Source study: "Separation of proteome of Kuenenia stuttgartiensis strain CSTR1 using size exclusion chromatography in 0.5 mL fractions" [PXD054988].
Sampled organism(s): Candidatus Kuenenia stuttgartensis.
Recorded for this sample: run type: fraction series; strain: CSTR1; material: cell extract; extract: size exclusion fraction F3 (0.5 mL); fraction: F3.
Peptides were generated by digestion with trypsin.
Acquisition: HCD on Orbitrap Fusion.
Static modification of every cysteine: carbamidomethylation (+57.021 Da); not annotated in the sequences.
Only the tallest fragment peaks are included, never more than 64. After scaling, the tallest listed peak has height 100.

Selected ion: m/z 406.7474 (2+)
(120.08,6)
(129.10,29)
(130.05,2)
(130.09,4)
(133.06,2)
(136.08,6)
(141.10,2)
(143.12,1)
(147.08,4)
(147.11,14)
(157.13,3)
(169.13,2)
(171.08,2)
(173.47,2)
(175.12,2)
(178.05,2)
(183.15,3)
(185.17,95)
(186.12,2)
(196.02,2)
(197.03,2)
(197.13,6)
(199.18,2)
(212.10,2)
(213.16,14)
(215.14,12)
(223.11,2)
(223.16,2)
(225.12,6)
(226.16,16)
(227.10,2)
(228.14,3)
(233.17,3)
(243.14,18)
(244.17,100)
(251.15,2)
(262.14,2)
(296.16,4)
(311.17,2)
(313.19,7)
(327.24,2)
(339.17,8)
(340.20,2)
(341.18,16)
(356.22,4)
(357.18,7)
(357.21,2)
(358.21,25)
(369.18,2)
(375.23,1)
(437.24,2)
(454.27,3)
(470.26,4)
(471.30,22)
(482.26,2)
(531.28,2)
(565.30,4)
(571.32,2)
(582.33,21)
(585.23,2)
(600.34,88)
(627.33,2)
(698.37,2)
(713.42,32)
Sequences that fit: {"VIELNPK": 0.99}
Monoisotopic mass: 811.4804 Da
Backbone bonds with an ion: 6 of 6
Precursor neutral mass: 811.480 Da
Order not fixed by the main ion series: none
Peak annotations: 244.17 (y2), 185.17 (a2), 600.34 (y5), 713.42 (y6), 129.10 (y1-18), 358.21 (y3), 471.30 (y4), 582.33 (y5-18), 243.14 (int(IE)), 226.16 (y2-18), 341.18 (y3-17), 147.11 (y1), 213.16 (b2), 215.14 (int(IE-28)), 339.17 (int(ELN-18)), 357.18 (int(ELN)), 225.12 (int(IE-18)), 470.26 (int(IELN)), 130.09 (y1-17), 356.22 (int(IEL)), 228.14 (int(LN)), 454.27 (y4-17), 340.20 (y3-18), 212.10 (int(NP)), 357.21 (y6^2+)